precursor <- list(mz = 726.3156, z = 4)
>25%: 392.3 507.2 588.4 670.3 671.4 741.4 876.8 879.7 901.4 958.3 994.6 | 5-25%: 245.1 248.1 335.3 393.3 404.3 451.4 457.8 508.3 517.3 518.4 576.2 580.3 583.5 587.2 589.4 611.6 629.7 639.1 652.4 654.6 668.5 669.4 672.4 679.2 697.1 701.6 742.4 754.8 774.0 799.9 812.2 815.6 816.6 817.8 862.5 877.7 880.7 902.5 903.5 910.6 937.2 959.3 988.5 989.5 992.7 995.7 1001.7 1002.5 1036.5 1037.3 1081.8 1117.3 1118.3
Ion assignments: 335.3 [y2], 392.3 [y3], 393.3 [y3 isotope], 451.4 [y7²⁺], 507.2 [y4], 508.3 [y4 isotope], 583.5 [b7²⁺], 652.4 [y5-H2O], 668.5 [b9²⁺], 670.3 [y5], 671.4 [y5 isotope], 697.1 [b10²⁺], 741.4 [y6], 742.4 [y6 isotope], 754.8 [b11²⁺], 812.2 [b12²⁺], 876.8 [b13²⁺], 901.4 [y7], 902.5 [y7 isotope], 958.3 [b14²⁺], 988.5 [y8], 989.5 [y8 isotope], 992.7 [b15-H2O²⁺], 1001.7 [b15²⁺], 1081.8 [b16²⁺], 1117.3 [b17²⁺]
Sequences that fit: {"[+304.2054]-FLNHEGYGIGDDEYSC[+57.0215]AYDGC[+57.0215]R": 0.99}
Calculated monoisotopic mass: 2901.2277 Da
Precursor error: +1.9 ppm
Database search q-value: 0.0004
Protein match: Ring finger and SPRY domain containing 1 (Rspry1, A0A0G2K1G4)
Position in protein: 384-405
Observed mass: 2901.233 Da

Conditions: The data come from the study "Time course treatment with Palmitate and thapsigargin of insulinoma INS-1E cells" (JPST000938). Derived from Rattus rattus. Sample details: material: INS-1E insulinoma cells; strain: INS-1E. Proteins were digested with trypsin. Run on LTQ Orbitrap Velos, fragmented with CID. Fragments were measured at unit resolution, so match them within 0.5 m/z.